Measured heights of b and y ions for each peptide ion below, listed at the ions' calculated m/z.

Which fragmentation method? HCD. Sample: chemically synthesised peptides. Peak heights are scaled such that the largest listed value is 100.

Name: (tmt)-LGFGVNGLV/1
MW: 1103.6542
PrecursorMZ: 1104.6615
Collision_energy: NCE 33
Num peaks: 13
231.170 1 y2
343.254 71 b1
400.276 54 b2
402.235 1 y4
547.344 65 b3
558.325 1 y6
604.366 100 b4
703.434 70 b5
705.393 2 y7
762.414 4 y8
817.477 66 b6
874.498 61 b7
987.582 51 b8

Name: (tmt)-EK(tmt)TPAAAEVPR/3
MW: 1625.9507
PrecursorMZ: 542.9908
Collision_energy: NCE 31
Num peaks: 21
175.119 15 y1
272.172 8 y2
358.739 8 b2²⁺
359.213 5 b1
371.240 32 y3
405.727 3 y8²⁺
409.263 31 b3²⁺
493.308 15 b5²⁺
500.283 3 y4
528.826 16 b6²⁺
564.345 18 b7²⁺
571.320 6 y5
628.866 100 b8²⁺
634.880 11 y10²⁺
642.357 9 y6
678.400 36 b9²⁺
713.394 7 y7
726.927 4 b10²⁺
810.447 27 y8
817.518 3 b3
911.495 5 y9

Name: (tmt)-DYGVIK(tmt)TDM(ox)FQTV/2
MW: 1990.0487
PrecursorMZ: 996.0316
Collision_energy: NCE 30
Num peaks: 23
219.134 2 y2
345.197 26 b1
347.193 2 y3
508.260 8 b2
565.282 7 b3
567.850 11 b6²⁺
618.374 8 b7²⁺
641.296 2 y5
664.350 14 b4
675.887 100 b8²⁺
749.405 13 b9²⁺
777.434 15 b5
822.939 14 b10²⁺
886.968 38 b11²⁺
937.492 23 b12²⁺
1134.692 6 b6
1214.629 4 y8
1235.740 1 b7
1327.713 3 y9
1350.767 4 b8
1483.803 2 y11
1646.866 2 y12
1772.929 3 b11

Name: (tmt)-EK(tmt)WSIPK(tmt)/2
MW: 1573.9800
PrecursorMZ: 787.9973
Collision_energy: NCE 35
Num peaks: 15
359.213 7 b1
376.276 17 y1
473.328 100 y2
495.295 9 b4²⁺
551.837 11 b5²⁺
586.413 8 y3
600.363 4 b6²⁺
608.895 13 y6²⁺
673.445 11 y4
716.471 18 b2
859.524 11 y5
902.550 15 b3
989.582 35 b4
1102.666 42 b5
1216.782 5 y6

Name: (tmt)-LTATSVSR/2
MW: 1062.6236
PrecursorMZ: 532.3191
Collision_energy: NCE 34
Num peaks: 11
175.119 100 y1
262.151 5 y2
343.254 49 b1
444.302 13 b2
515.339 17 b3
616.387 23 b4
620.336 16 y6
703.419 53 b5
721.384 63 y7
802.487 44 b6
889.519 32 b7